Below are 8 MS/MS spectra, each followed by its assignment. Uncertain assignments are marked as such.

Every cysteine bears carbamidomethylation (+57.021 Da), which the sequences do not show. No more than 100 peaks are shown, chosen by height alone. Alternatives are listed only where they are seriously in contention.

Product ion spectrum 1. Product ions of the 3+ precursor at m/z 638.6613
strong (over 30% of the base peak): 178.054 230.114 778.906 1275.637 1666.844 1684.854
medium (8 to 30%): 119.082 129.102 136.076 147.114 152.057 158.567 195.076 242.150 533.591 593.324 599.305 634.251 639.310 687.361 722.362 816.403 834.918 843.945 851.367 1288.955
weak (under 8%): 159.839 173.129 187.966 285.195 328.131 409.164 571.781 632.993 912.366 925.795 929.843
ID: TQQIEELQKEWTQPR
Estimated confidence: strong
PTMs: none
Protein match: Isocitrate lyase (aceA, P0A9G6)
Observed mass: 1912.962 Da
Stretches of unproven order: T1-Q2, L7-K9, W11-R15
Identified fragments: b2 = 230.114, int(QI) = 242.150, y9++ = 593.324, precursor-NH3+++ = 632.993, y5 = 687.361, y11++ = 722.362, y12++ = 778.906, y6 = 816.403, y13-H2O = 1666.844, y13 = 1684.854

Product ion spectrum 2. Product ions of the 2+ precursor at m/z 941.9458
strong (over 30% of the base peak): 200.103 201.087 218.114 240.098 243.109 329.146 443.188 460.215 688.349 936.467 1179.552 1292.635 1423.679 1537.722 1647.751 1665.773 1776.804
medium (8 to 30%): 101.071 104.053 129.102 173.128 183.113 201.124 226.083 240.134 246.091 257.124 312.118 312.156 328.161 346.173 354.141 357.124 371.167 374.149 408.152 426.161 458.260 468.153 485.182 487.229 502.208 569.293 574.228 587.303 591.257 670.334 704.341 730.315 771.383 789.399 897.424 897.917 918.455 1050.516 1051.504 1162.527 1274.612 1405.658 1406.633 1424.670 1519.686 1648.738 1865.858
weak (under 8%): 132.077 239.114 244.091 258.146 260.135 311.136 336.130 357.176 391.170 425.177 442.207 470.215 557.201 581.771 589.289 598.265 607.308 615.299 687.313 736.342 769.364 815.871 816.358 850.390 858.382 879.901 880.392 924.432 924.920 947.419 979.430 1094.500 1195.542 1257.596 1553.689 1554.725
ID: VTEKETTFNELMNQQA
Estimated confidence: very strong
PTMs: none
Protein match: Trigger factor (tig, P0A851)
Observed mass: 1881.877 Da
Stretches of unproven order: V1-T2, E3-K4
Identified fragments: Imm-Q = 101.071, Imm-M = 104.053, a2 = 173.128, b2-H2O = 183.113, y2-H2O = 200.103, y2-NH3 = 201.087, b2 = 201.124, y2 = 218.114, int(NE-H2O) = 226.083, int(EK-H2O) = 240.134, int(NQ) = 243.109, int(NE) = 244.091, int(MN) = 246.091, int(QQ) = 257.124, int(EK) = 258.146, b3-H2O = 312.156, y3-H2O = 328.161, y3-NH3 = 329.146, y3 = 346.173, int(NEL) = 357.176, int(NQQ) = 371.167, int(MNQ) = 374.149, y4-H2O = 442.207, y4-NH3 = 443.188, b4 = 458.260, y4 = 460.215, int(MNQQ) = 502.208, b5-H2O = 569.293, y5-NH3 = 574.228, b10-NH3++ = 581.771, b5 = 587.303, y5 = 591.257, b6-H2O = 670.334, y6-NH3 = 687.313, b6 = 688.349, y6 = 704.341, b13++ = 769.364, b7-H2O = 771.383, b7 = 789.399, y7-NH3 = 816.358, b15++ = 897.424, b8-H2O = 918.455, b8 = 936.467, y8 = 947.419, b9 = 1050.516, y9 = 1094.500, b10-NH3 = 1162.527, b10 = 1179.552, y10 = 1195.542, b11 = 1292.635, b12-H2O = 1405.658, b12 = 1423.679, b12 iso1 = 1424.670, b13 = 1537.722, b14 = 1665.773, b15-NH3 = 1776.804

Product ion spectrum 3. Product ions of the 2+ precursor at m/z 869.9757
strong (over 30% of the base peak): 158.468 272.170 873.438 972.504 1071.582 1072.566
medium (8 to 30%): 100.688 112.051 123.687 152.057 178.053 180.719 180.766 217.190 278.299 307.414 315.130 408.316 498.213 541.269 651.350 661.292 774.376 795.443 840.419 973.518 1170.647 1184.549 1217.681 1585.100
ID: ILNNNVVVVIDDQQR
Estimated confidence: strong
PTMs: none
Protein match: Cryptic beta-glucoside bgl operon antiterminator (bglG, P11989)
Observed mass: 1737.937 Da
Stretches of unproven order: I1-N5, D11-R15
Identified fragments: b6-NH3 = 651.350, y5 = 661.292, y6 = 774.376, y7 = 873.438, y8 = 972.504, y9 = 1071.582, y10 = 1170.647

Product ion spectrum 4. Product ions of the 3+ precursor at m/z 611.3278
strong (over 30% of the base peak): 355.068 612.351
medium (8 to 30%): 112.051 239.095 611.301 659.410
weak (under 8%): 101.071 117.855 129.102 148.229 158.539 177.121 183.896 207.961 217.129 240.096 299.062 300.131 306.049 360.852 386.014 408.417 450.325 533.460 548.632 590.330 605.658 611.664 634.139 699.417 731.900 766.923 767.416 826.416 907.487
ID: NGQAANKAAVTM[+15.9949]PSSKLK
Estimated confidence: weak
Observed mass: 1830.962 Da
Identified fragments: Imm-Q = 101.071, y1-H2O = 129.102, b3 = 300.131, precursor-NH3+++ = 605.658, y6 = 659.410, y15++ = 766.923, b9 = 826.416, y8 = 907.487

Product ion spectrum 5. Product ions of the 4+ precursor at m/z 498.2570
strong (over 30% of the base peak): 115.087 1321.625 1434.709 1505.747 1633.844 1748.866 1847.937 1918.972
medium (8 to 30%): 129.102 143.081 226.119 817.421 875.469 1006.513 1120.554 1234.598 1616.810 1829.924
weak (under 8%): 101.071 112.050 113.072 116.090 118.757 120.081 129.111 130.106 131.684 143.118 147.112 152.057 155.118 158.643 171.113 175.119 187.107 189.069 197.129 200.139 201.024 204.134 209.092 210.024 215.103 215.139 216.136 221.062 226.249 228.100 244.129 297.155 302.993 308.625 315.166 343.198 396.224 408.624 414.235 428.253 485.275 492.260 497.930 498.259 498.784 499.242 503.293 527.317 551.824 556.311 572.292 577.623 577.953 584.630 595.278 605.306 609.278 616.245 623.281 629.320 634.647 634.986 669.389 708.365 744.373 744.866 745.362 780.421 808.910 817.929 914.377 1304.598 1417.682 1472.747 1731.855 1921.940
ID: AAVDKALSNNMTRDTLNR
Estimated confidence: very strong
PTMs: none
Protein match: Probable transcriptional regulatory protein YebC (yebC, P0A8A0)
Observed mass: 1988.999 Da
Stretches of unproven order: T12-D14, T15-N17
Identified fragments: a2 = 115.087, a2 iso1 = 116.090, b2 = 143.081, int(AV-CO) = 143.118, int(AV) = 171.113, y1 = 175.119, int(VD-CO) = 187.107, int(TL-H2O) = 197.129, int(KA) = 200.139, int(VD) = 215.103, int(TL) = 215.139, int(DK-CO) = 216.136, int(DK) = 244.129, int(DKA) = 315.166, int(VDK) = 343.198, int(AVDK) = 414.235, int(DKAL) = 428.253, b5 = 485.275, precursor++++ = 498.259, y4 = 503.293, b6 = 556.311, b7 = 669.389, b14++ = 744.373, y13-NH3++ = 744.866, y13-NH3++ iso1 = 745.362, y14-NH3++ = 808.910, y14++ = 817.421, y14++ iso1 = 817.929, y7 = 875.469, y8 = 1006.513, y9 = 1120.554, y10 = 1234.598, y11-NH3 = 1304.598, y11 = 1321.625, y12-NH3 = 1417.682, y12 = 1434.709, y13 = 1505.747, y14-NH3 = 1616.810, y14 = 1633.844, y15-NH3 = 1731.855, y15 = 1748.866, y16-H2O = 1829.924, y16 = 1847.937, y17 = 1918.972

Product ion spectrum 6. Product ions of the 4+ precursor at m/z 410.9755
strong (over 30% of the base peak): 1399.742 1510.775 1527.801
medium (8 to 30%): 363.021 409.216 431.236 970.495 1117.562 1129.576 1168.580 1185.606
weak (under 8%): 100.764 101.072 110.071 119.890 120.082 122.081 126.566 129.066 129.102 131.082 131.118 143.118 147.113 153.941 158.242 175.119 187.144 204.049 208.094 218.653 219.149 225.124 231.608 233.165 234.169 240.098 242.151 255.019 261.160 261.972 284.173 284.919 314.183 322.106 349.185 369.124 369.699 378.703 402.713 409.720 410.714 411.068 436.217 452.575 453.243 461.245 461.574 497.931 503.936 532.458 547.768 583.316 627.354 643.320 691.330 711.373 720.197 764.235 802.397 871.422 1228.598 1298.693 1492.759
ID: LQTLPRDSSPSRQR
Estimated confidence: strong
PTMs: none
Protein match: Small ribosomal subunit protein uS14 (rpsN, P0AG61)
Observed mass: 1639.873 Da
Stretches of unproven order: P5-D7, S8-Q13
Identified fragments: Imm-Q = 101.072, y1 = 175.119, b2-NH3 = 225.124, b2 = 242.151, y7++ = 409.216, y7++ iso1 = 409.720, y10-NH3 = 1168.580, y10 = 1185.606, y11 = 1298.693, y12 = 1399.742, y13-NH3 = 1510.775, y13 = 1527.801

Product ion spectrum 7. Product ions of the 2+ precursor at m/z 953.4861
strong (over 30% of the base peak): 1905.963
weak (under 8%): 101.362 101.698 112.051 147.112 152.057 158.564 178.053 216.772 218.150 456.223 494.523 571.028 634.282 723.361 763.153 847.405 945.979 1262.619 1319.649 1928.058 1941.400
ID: IVCTIGPKTESEEMLAK
Estimated confidence: strong
PTMs: only the fixed ones
Protein match: Pyruvate kinase I (pykF, P0AD62)
Observed mass: 1904.958 Da
Stretches of unproven order: I1-V2, C3-I5, P7-L15
Identified fragments: y1 = 147.112, y2 = 218.150, b4-H2O = 456.223, y15++ = 847.405, y11 = 1262.619, y12 = 1319.649, precursor = 1905.963

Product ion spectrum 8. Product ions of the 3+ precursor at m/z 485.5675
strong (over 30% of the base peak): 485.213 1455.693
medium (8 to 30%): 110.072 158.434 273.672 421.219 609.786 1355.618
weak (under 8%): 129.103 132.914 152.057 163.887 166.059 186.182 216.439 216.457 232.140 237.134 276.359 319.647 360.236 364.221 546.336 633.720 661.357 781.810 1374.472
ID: VHLITCHNDM[+15.9949]AK
Estimated confidence: weak
Observed mass: 1453.681 Da
Identified fragments: Imm-H = 110.072, y1-H2O = 129.103, b2 = 237.134, b5-H2O++ = 273.672, b5-H2O = 546.336, y10++ = 609.786, y11 = 1355.618

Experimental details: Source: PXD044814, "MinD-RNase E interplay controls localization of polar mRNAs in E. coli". The specimen is from Escherichia coli. Protease used: trypsin. Instrument for these spectra: Q Exactive Plus. Charge deconvolution was applied to those fragments whose charge was readable.